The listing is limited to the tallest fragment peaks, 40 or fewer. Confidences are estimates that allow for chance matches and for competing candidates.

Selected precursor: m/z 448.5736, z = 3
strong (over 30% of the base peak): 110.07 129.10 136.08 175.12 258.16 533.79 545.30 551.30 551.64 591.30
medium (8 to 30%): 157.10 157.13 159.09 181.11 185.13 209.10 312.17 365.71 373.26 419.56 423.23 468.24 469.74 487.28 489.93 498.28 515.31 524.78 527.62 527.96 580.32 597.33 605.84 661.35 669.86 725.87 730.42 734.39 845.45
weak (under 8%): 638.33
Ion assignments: 175.12 y1 +R, 373.26 y3 +VV, 545.30 y5 +GD, 730.42 y7 +GK, 365.71 y7²⁺, 845.45 y8 +N[Deamidated], 423.23 y8²⁺, 487.28 y9²⁺ +K, 580.32 y10²⁺ +W, 419.56 y11³⁺ +P, 157.10 a2, 159.09 immonium W
Putative peptide: SPWKN[Deamidated]GKGDVVR
Certainty: very high
Alternative assignments: none found
PTMs: deamidation on N5
Theoretical neutral mass: 1342.6993 Da
Intensity explained: 24%
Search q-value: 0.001
Protein's organism: Akkermansia muciniphila

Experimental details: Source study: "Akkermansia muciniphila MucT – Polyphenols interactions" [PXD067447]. The sample material stems from Akkermansia muciniphila ATCC BAA-835. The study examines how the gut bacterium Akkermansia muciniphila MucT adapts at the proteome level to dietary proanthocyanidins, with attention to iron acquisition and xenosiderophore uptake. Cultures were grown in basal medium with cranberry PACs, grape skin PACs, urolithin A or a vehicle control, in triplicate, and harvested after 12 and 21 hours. The sample: strain: MucT (ATCC BAA-835); material: cells; medium: basal medium; treatment: vehicle control; time: 21 h. Cleavage enzyme: trypsin. Spectra were acquired by HCD fragmentation; the instrument was Orbitrap Exploris 480.